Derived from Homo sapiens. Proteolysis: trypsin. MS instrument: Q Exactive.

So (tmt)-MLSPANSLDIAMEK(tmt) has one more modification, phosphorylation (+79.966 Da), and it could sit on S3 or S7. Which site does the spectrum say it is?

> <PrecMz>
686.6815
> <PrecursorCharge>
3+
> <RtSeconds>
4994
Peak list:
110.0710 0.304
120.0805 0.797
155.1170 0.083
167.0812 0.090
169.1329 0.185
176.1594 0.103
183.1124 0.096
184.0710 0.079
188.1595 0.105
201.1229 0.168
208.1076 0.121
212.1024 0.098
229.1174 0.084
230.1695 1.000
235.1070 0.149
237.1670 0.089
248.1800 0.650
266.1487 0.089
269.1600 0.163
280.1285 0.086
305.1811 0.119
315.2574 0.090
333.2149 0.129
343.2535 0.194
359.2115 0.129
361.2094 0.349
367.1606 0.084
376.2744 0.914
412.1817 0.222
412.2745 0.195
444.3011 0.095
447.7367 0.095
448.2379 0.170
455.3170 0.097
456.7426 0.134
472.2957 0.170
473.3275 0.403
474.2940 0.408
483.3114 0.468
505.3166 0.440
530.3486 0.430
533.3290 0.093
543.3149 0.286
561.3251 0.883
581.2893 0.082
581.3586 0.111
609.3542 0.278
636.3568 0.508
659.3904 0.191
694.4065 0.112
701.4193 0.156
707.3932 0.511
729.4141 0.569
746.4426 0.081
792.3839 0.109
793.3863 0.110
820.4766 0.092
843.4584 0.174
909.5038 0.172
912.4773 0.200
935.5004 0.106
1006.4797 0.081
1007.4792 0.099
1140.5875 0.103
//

The peptide is (tmt)-MLSPANS(ph)LDIAMEK(tmt); the site is S7. Ion evidence (b3 at 561.3251, b5 at 729.4141 and b6 at 843.4584) fits S7, not S3.

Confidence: 0.90
Annotated peaks:
ion	m/z
intact tag	230.17
a1	333.21
b1	361.21
y1	376.27
b2	474.29
y2	505.32
a3	533.33
b3-H2O	543.31
b3	561.33
y3	636.36
a5	701.42
y4	707.39
b5	729.41
y5	820.48
b6	843.46
b7-H3PO4	912.48
y6	935.50
b9-H3PO4	1140.59